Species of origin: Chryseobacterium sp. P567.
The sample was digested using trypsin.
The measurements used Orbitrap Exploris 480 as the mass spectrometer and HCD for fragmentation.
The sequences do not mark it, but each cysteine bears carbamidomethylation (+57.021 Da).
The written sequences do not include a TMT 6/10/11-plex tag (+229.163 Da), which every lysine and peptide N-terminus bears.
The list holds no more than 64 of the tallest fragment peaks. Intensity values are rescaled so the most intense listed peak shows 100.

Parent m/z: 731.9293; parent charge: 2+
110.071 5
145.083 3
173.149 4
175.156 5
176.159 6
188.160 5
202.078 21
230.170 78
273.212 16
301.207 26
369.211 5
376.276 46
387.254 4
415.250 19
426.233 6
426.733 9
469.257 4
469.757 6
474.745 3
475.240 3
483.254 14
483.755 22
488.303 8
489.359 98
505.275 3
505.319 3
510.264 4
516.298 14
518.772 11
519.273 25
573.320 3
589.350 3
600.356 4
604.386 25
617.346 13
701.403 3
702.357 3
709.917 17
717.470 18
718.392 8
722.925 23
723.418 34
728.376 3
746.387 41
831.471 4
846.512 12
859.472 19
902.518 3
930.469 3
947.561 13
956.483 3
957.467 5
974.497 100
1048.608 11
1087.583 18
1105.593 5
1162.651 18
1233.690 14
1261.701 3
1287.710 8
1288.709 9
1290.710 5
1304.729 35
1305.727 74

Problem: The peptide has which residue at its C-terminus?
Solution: Lysine, K.

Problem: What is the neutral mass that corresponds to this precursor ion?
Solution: First m/z − 1.00728, then × 2: 1461.844 Da.

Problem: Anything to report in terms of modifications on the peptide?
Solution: No, none.

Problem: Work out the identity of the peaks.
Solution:
ion	m/z
y1 +K	376.276
y2 +I	489.359
y3 +D	604.386
y4 +I	717.470
y5 +E	846.512
y6 +T	947.561
y7 +T	1048.608
y8 +N	1162.651
b1 +A	301.207
b2 +N	415.250
b3 +T	516.298
b4 +T	617.346
b5 +E	746.387
b6 +I	859.472
b7 +D	974.497
b8 +I	1087.583
y8-NH3++	573.320
b5-H2O	728.376
b7-H2O	956.483
b7-NH3	957.467
a1	273.212
a2	387.254
a3	488.303
a4	589.350
a5	718.392
a6	831.471
precursor-H2O++	722.925
precursor-NH3++	723.418
whole tag	230.170

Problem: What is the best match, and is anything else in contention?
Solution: ANTTEIDIK
Match confidence: very strong, 99%

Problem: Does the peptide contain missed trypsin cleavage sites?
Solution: Count: 0.

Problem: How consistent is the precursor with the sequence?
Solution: The deviation from the calculated m/z of 731.9295 is -0.3 ppm.